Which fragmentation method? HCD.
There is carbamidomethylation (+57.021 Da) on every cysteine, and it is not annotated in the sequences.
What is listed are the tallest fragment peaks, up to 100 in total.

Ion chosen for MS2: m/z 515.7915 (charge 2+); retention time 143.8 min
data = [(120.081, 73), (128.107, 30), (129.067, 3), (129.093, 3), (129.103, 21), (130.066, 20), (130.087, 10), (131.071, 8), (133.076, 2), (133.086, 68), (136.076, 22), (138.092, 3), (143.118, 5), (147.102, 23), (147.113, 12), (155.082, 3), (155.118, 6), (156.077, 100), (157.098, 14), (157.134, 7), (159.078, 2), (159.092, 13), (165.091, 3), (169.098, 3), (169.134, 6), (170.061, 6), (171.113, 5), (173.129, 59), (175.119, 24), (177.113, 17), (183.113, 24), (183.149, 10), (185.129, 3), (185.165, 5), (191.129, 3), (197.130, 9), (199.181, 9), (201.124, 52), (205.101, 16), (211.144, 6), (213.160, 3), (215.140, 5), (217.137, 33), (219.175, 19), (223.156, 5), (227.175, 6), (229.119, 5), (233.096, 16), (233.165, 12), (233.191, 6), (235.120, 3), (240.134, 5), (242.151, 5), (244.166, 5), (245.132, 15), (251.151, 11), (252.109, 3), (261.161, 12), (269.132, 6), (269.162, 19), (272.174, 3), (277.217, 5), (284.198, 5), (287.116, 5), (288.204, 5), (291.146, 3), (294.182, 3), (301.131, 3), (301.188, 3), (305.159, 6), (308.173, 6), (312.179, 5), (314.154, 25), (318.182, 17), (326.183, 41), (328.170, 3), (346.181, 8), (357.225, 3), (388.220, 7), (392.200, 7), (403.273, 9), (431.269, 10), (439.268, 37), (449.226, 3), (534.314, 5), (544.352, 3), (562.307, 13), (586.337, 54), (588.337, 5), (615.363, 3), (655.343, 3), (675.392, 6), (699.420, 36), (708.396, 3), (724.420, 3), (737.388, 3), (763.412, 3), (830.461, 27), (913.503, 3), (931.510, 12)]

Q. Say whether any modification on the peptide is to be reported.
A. Negative.

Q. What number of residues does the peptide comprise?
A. A total of 9 residues.

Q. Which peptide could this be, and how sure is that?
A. VTMLFLGLH (prob. 0.99)

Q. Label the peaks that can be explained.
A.
120.081 → Imm-F
143.118 → int. LG-CO
156.077 → y(1)
171.113 → int. LG
173.129 → a(2)
183.113 → b(2)-H2O
201.124 → b(2)
205.101 → int. TM-CO
217.137 → int. ML-CO
233.096 → int. TM
233.165 → int. LF-CO
245.132 → int. ML
251.151 → y(2)-H2O
261.161 → int. LF
269.162 → y(2)
284.198 → int. LGL
308.173 → y(3)-H2O
314.154 → b(3)-H2O
318.182 → int. FLG
326.183 → y(3)
328.170 → int. TML-H2O
346.181 → int. TML
392.200 → int. MLF
431.269 → int. LFLG
439.268 → y(4)
586.337 → y(5)
699.420 → y(6)
830.461 → y(7)
913.503 → y(8)-H2O
931.510 → y(8)

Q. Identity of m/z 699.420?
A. Ion: y(6). m/z: 699.420. Corresponds to the last 6 residues (LFLGLH), charge 1+.

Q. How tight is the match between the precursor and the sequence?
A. The theoretical value, m/z 515.7913, yields a relative error of +0.3 ppm.

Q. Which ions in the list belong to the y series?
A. y1, y2, y3, y4, y5, y6, y7 and y8.

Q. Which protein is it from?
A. Aspartate--tRNA ligase, cytoplasmic (DARS1, P14868), residues 476 to 484.